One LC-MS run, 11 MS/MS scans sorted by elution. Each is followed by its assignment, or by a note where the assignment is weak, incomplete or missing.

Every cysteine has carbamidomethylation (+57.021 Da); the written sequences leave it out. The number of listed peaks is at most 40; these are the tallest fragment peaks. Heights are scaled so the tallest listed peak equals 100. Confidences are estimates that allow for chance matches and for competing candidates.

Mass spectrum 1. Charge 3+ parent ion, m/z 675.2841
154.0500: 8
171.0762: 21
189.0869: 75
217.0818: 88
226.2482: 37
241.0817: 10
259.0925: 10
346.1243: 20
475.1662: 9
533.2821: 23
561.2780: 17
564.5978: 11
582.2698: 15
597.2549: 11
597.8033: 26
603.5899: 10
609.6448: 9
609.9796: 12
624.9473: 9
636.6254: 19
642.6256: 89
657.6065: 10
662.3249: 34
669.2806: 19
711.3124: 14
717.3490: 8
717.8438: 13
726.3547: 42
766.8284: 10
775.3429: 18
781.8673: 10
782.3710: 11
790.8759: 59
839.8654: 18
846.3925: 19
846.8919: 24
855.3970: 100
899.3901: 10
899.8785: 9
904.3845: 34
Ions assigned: 582.2698 -> y9^2 | 711.3124 -> y11^2 +EE | 775.3429 -> y12^2 +Q | 839.8654 -> y13^2 +E | 904.3845 -> y14^2 +E | 217.0818 -> b2 +SE | 346.1243 -> b3 +E | 475.1662 -> b4 +E | 561.2780 -> y5-H3PO4 | 533.2821 -> y9-H3PO4^2 | 597.8033 -> y10-H3PO4^2 | 662.3249 -> y11-H3PO4^2 | 726.3547 -> y12-H3PO4^2 | 766.8284 -> y12-NH3^2 | 790.8759 -> y13-H3PO4^2 | 855.3970 -> y14-H3PO4^2 | 189.0869 -> a2 | 642.6256 -> p-H3PO4^3 | 669.2806 -> p-H2O^3 | 241.0817 -> internal EE-H2O | 259.0925 -> internal EE
Best candidate: SEEEQEEGYRKPS(+79.97)YGR
Match probability: 90%
Other contenders: n/a
Modified residues: phosphorylation on S13
Bond coverage: 5 of 15
Observed mass: 2022.830 Da

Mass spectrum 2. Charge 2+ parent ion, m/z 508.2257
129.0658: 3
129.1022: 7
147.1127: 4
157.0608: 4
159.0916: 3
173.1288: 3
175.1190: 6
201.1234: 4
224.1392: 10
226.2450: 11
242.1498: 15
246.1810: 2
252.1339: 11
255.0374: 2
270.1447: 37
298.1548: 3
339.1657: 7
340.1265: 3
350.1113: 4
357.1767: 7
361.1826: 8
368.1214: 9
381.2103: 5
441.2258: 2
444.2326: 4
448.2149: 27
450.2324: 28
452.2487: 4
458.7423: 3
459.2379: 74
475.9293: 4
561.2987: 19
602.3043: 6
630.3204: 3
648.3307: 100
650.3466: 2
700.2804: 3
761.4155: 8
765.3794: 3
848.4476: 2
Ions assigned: 175.1190 -> y1 +R | 361.1826 -> y3 +GE | 448.2149 -> y4 +S | 561.2987 -> y5 +L | 648.3307 -> y6 +S | 761.4155 -> y7 +I | 381.2103 -> y7^2 | 848.4476 -> y8 +S | 255.0374 -> b2 +S(+79.97)S | 368.1214 -> b3 +I | 630.3204 -> y6-H2O | 157.0608 -> b2-H3PO4 | 270.1447 -> b3-H3PO4 | 350.1113 -> b3-H2O | 357.1767 -> b4-H3PO4 | 340.1265 -> a3 | 459.2379 -> p-H3PO4^2 | 173.1288 -> internal SI-CO | 201.1234 -> internal SI
Best candidate: S(+79.97)SISLSGER
Match probability: 95%
Other contenders: n/a
Modified residues: phosphorylation on S1
Bond coverage: 7 of 8
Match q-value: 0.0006
Observed mass: 1014.437 Da

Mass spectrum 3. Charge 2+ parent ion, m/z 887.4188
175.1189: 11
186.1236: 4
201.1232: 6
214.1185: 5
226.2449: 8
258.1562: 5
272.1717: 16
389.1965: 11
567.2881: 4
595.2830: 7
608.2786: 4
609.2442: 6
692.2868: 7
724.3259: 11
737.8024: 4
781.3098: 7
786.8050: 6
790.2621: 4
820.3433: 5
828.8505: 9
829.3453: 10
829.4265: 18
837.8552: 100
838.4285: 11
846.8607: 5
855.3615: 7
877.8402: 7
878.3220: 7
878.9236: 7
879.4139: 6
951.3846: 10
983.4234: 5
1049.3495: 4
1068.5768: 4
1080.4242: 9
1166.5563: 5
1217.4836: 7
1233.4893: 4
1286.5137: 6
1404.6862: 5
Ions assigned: 175.1189 -> y1 +R | 272.1717 -> y2 +P | 1166.5563 -> y10 | 214.1185 -> b2 +NV | 608.2786 -> b5 +EQH | 1068.5768 -> y10-H3PO4 | 1404.6862 -> b13-H3PO4 | 186.1236 -> a2 | 838.4285 -> p-H3PO4^2
Best candidate: NVEQHSLLQQASS(+79.97)PR
Match probability: 65%
Other contenders: NVEQHS(+79.97)LLQQASSPR (15%); NVEQHSLLQQAS(+79.97)SPR (10%)
These differ only in where the modification sits.
Observed mass: 1772.823 Da

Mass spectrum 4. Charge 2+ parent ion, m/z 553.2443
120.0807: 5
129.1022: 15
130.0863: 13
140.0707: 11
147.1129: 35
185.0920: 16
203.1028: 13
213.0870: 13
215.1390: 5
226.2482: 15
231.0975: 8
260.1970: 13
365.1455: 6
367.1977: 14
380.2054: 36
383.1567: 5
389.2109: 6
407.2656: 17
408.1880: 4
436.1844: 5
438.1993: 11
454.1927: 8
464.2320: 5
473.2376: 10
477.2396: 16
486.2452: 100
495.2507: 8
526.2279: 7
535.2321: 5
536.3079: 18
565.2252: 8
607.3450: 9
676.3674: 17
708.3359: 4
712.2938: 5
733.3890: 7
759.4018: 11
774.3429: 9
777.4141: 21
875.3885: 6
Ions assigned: 147.1129 -> y1 +K | 260.1970 -> y2 +L | 407.2656 -> y3 +F | 536.3079 -> y4 +E | 607.3450 -> y5 +A | 774.3429 -> y6 +S(+79.97) | 875.3885 -> y7 +T | 438.1993 -> y7^2 | 231.0975 -> b2 +ET | 129.1022 -> y1-H2O | 130.0863 -> y1-NH3 | 676.3674 -> y6-H3PO4 | 777.4141 -> y7-H3PO4 | 389.2109 -> y7-H3PO4^2 | 213.0870 -> b2-H2O | 203.1028 -> a2 | 120.0807 -> Imm-F
Best candidate: ETTS(+79.97)AEFLK
Match probability: 99%
Other contenders: n/a
Modified residues: phosphorylation on S4
Bond coverage: 7 of 8
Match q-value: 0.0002
Observed mass: 1104.474 Da

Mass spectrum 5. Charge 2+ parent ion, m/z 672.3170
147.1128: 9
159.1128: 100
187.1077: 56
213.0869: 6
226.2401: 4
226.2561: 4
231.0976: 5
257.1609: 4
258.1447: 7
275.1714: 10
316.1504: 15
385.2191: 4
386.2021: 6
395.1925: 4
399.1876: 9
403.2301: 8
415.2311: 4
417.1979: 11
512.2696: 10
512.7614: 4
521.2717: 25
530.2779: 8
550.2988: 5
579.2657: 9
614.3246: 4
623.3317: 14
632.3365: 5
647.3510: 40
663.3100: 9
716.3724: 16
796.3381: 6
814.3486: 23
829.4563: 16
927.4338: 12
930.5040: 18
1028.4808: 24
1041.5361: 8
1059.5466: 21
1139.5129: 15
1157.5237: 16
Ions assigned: 147.1128 -> y1 +K | 275.1714 -> y2 +Q | 403.2301 -> y3 +Q | 550.2988 -> y4 +F | 647.3510 -> y5 +P | 814.3486 -> y6 +S(+79.97) | 927.4338 -> y7 +L | 1028.4808 -> y8 +T | 1157.5237 -> y9 +E | 579.2657 -> y9^2 | 187.1077 -> b2 +SV | 316.1504 -> b3 +E | 417.1979 -> b4 +T | 530.2779 -> b5 +L | 257.1609 -> y2-H2O | 258.1447 -> y2-NH3 | 385.2191 -> y3-H2O | 386.2021 -> y3-NH3 | 716.3724 -> y6-H3PO4 | 796.3381 -> y6-H2O | 829.4563 -> y7-H3PO4 | 415.2311 -> y7-H3PO4^2 | 930.5040 -> y8-H3PO4 | 1059.5466 -> y9-H3PO4 | 1139.5129 -> y9-H2O | 399.1876 -> b4-H2O | 512.2696 -> b5-H2O | 159.1128 -> a2 | 623.3317 -> p-H3PO4^2 | 663.3100 -> p-H2O^2 | 213.0869 -> internal ET-H2O | 231.0976 -> internal ET
Best candidate: SVETLS(+79.97)PFQQK
Match probability: 99%
Other contenders: n/a
Modified residues: phosphorylation on S6
Bond coverage: 9 of 10
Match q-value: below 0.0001
Observed mass: 1342.619 Da

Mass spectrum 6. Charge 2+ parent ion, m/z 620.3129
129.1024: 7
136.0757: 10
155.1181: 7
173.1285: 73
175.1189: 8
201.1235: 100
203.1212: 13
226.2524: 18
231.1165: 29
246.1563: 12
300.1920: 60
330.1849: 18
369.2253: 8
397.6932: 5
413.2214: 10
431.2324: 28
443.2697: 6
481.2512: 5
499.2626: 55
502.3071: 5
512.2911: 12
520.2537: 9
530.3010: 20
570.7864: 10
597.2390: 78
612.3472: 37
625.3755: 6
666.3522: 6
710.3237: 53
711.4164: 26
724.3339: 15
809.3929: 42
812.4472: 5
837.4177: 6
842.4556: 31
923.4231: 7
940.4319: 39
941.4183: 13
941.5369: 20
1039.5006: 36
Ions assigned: 175.1189 -> y1 +R | 246.1563 -> y2 +A | 597.2390 -> y5 +PSS(+79.97) | 710.3237 -> y6 +L | 809.3929 -> y7 +V | 940.4319 -> y8 +M | 1039.5006 -> y9 +V | 520.2537 -> y9^2 | 201.1235 -> b2 +TV | 300.1920 -> b3 +V | 431.2324 -> b4 +M | 530.3010 -> b5 +V | 499.2626 -> y5-H3PO4 | 612.3472 -> y6-H3PO4 | 711.4164 -> y7-H3PO4 | 842.4556 -> y8-H3PO4 | 413.2214 -> b4-H2O | 512.2911 -> b5-H2O | 625.3755 -> b6-H2O | 173.1285 -> a2 | 502.3071 -> a5 | 203.1212 -> internal VM-CO | 231.1165 -> internal VM | 330.1849 -> internal VVM | 443.2697 -> internal VMVL
Best candidate: TVVMVLPSS(+79.97)AR
Match probability: 75%
Other contenders: TVVMVLPS(+79.97)SAR (25%)
These differ only in where the modification sits.
Observed mass: 1238.611 Da

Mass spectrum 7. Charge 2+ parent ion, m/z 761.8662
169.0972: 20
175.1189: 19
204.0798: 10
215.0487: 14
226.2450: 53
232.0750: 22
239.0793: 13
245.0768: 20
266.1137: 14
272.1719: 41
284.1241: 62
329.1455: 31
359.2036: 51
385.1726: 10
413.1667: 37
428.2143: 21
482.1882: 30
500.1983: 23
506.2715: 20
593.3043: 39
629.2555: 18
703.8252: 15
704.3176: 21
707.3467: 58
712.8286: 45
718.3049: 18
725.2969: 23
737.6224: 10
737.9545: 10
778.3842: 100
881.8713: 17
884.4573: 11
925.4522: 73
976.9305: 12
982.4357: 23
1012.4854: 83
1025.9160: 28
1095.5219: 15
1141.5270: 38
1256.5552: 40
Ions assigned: 175.1189 -> y1 +R | 982.4357 -> y9 | 1095.5219 -> y10 +I | 329.1455 -> b3 +DVN | 428.2143 -> b4 +V | 884.4573 -> y9-H3PO4
Best candidate: DVNVIS(+79.97)GLPANTSR
Match probability: 45%
Other contenders: DVNVISGLPANTS(+79.97)R (35%); DVNVISGLPANT(+79.97)SR (10%)
These differ only in where the modification sits.
Observed mass: 1521.718 Da

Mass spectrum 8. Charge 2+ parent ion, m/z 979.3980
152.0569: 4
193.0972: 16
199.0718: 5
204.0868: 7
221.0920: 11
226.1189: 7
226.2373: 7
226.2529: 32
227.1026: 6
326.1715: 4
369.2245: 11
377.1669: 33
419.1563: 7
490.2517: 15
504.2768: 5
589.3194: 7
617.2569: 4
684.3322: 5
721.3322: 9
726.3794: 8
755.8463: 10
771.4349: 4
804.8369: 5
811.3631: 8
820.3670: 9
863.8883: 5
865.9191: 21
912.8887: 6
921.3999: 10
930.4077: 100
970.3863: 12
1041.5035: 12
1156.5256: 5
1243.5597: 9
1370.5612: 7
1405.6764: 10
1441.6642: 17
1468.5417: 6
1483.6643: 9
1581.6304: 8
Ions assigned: 377.1669 -> y3 +KDD | 490.2517 -> y4 +I | 589.3194 -> y5 +V | 726.3794 -> y6 +H | 1041.5035 -> y8 +WE | 1156.5256 -> y9 +D | 1243.5597 -> y10 +S | 1441.6642 -> y12 +PT | 721.3322 -> y12^2 | 804.8369 -> y13^2 +S(+79.97) | 221.0920 -> b2 +GY | 1468.5417 -> b12 | 1581.6304 -> b13 +I | 912.8887 -> b15^2 +KD | 755.8463 -> y13-H3PO4^2 | 820.3670 -> y14-H3PO4^2 | 419.1563 -> b4-H3PO4 | 617.2569 -> b6-H3PO4 | 1370.5612 -> b12-H3PO4 | 1483.6643 -> b13-H3PO4 | 863.8883 -> b15-H3PO4^2 | 193.0972 -> a2 | 930.4077 -> p-H3PO4^2 | 970.3863 -> p-H2O^2
Best candidate: GYES(+79.97)PTSDWEHVIKDD
Match probability: 99%
Other contenders: n/a
Modified residues: phosphorylation on S4
Bond coverage: 11 of 15
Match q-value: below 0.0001
Observed mass: 1956.781 Da

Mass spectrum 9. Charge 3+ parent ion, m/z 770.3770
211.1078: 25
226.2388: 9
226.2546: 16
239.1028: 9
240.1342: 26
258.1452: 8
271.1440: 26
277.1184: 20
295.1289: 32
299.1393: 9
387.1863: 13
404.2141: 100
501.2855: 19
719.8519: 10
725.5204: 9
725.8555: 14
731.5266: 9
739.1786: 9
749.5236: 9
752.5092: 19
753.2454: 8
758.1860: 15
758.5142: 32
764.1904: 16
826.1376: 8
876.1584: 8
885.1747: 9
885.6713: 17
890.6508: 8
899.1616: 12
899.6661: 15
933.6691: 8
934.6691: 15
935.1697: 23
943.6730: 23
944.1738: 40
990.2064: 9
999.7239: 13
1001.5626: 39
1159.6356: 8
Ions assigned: 1001.5626 -> y9 | 501.2855 -> y9^2 | 1159.6356 -> y11 +SA
Best candidate: DNQT(+79.97)PTQSVVSAPTSTLQNLK
Match probability: 35%
Other contenders: DNQTPTQS(+79.97)VVSAPTSTLQNLK (15%); DNQTPT(+79.97)QSVVSAPTSTLQNLK (5%)
These differ only in where the modification sits.
Observed mass: 2308.109 Da

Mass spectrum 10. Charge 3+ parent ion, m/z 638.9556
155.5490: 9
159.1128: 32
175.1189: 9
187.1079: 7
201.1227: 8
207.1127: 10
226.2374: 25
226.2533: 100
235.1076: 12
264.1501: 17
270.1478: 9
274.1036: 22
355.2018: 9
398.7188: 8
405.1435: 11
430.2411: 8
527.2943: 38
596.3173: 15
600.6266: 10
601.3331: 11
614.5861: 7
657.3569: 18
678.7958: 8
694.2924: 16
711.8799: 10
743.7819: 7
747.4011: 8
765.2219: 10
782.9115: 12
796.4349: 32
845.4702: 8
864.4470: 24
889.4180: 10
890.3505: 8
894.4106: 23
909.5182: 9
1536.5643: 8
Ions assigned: 175.1189 -> y1 +R | 430.2411 -> y4 +PSA | 527.2943 -> y5 +P | 264.1501 -> y5^2 | 694.2924 -> y6 +S(+79.97) | 894.4106 -> y8 +SI | 274.1036 -> b3 +SGE | 405.1435 -> b4 +M | 207.1127 -> y4-NH3^2 | 596.3173 -> y6-H3PO4 | 355.2018 -> y7-H3PO4^2 | 796.4349 -> y8-H3PO4 | 398.7188 -> y8-H3PO4^2 | 909.5182 -> y9-H3PO4 | 890.3505 -> b9-H2O
Best candidate: SGEMTDSSLLSIS(+79.97)PPSAR
Match probability: 99%
Other contenders: n/a
Modified residues: phosphorylation on S13
Bond coverage: 7 of 17
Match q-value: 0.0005
Observed mass: 1913.845 Da

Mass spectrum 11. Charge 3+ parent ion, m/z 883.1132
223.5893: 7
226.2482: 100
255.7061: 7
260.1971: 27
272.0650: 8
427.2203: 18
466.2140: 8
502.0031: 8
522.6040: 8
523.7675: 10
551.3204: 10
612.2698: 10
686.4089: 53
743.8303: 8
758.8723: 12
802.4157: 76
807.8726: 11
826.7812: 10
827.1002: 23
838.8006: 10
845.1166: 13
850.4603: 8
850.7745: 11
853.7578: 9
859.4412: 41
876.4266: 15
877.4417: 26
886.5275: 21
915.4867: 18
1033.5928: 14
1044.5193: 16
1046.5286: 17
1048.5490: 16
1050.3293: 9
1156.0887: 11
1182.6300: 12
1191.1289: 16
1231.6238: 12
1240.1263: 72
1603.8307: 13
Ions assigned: 260.1971 -> y2 +LK | 686.4089 -> y6 | 886.5275 -> y8 +SI | 1033.5928 -> y9 +F | 1603.8307 -> y15 | 802.4157 -> y15^2 | 1156.0887 -> y21^2 | 1240.1263 -> y23^2 +PA | 859.4412 -> y24^3 +P | 551.3204 -> b6 | 1044.5193 -> b10 | 807.8726 -> b16^2 | 1191.1289 -> y23-H3PO4^2 | 1231.6238 -> y23-NH3^2 | 850.4603 -> p-H3PO4^3 | 877.4417 -> p-NH3^3 | 427.2203 -> internal PTID
Best candidate: APPATLTS(+79.97)PKPPSSSDFSIPTIDLK
Match probability: 75%
Other contenders: APPATLT(+79.97)SPKPPSSSDFSIPTIDLK (15%)
These differ only in where the modification sits.
Observed mass: 2646.318 Da

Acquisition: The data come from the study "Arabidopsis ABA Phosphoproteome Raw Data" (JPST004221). The sample was prepared from Arabidopsis thaliana. The study tracks how the Arabidopsis phosphoproteome responds to abscisic acid over time in shoots and roots. Two-week-old wild-type Col-0 seedlings were treated with 50 µM ABA for 0, 15, 30 and 90 min, with three independent biological replicates per condition. Phosphopeptides enriched by HAMMOC (hydroxy acid-modified metal oxide chromatography); label-free quantification by data-dependent acquisition on a Q Exactive. Experimental condition: strain: Col-0; genotype: wild type; material: root; treatment: abscisic acid (ABA); dose: 50 µM; time: 0 min; extract: phosphopeptide enrichment (HAMMOC). Digestion of the proteins employed trypsin. Spectra were recorded on Q Exactive using HCD fragmentation.